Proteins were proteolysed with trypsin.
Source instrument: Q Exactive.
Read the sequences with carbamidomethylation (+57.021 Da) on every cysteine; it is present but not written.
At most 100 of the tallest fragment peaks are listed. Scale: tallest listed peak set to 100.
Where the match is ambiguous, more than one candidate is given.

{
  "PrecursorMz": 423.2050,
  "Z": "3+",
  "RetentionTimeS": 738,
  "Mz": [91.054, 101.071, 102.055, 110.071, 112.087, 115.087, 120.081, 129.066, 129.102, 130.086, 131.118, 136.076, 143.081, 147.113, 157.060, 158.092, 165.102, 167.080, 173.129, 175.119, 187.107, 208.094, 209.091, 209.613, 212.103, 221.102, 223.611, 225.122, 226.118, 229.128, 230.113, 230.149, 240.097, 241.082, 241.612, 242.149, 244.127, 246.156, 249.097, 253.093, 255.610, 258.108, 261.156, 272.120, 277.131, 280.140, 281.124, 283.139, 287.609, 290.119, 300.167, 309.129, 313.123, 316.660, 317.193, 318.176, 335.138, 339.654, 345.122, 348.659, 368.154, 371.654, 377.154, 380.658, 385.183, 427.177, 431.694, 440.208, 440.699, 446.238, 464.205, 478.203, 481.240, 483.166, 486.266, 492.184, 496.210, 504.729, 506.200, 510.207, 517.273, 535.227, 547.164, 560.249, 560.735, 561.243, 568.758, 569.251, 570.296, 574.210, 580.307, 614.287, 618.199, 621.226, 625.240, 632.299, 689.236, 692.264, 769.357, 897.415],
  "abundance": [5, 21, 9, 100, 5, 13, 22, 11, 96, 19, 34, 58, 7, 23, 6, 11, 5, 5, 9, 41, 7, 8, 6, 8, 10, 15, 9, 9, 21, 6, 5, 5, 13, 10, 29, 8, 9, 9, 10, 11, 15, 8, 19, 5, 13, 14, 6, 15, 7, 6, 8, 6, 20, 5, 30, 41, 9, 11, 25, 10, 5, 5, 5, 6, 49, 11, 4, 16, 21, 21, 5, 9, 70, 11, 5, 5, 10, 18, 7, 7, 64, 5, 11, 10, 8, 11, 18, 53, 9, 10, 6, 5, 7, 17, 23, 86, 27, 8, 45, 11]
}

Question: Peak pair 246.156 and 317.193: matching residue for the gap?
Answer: The observed gap, 71.037, agrees with the residue mass of alanine (A), 71.037.

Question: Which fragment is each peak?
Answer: [(110.07, "imm(H)"), (632.30, "y6"), (481.24, "b4-H2O"), (517.27, "y5"), (569.25, "y10-NH3++"), (385.18, "y7++"), (769.36, "y7"), (175.12, "y1"), (317.19, "y3"), (440.70, "y8-NH3++"), (446.24, "y4"), (101.07, "imm(Q)"), (504.73, "y9-H2O++"), (568.76, "y10-H2O++"), (440.21, "y8-H2O++"), (115.09, "int(AA-CO)"), (240.10, "int(QE-H2O)"), (897.42, "y8"), (253.09, "int(HD)"), (158.09, "y1-NH3"), (225.12, "b2-NH3"), (102.06, "imm(E)"), (246.16, "y2"), (258.11, "int(QE)"), (242.15, "b2"), (300.17, "y3-NH3"), (143.08, "int(AA)"), (229.13, "y2-NH3"), (614.29, "y6-H2O"), (230.11, "int(QE-CO)"), (112.09, "imm(R-NH3)")]

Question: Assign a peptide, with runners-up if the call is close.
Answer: LQEQHDAEAAR (very high)

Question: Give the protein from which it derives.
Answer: SELS (MEDL_34676, A0A8S3SWY0), residues 95 to 105.

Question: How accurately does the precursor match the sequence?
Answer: The mass error is -1.7 ppm, as the calculated m/z is 423.2057.

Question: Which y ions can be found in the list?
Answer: y1, y2, y3, y4, y5, y6, y7 and y8.

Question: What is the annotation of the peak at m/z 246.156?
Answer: That's y2 at m/z 246.156, in other words the last 2 residues (AR), charge 1+.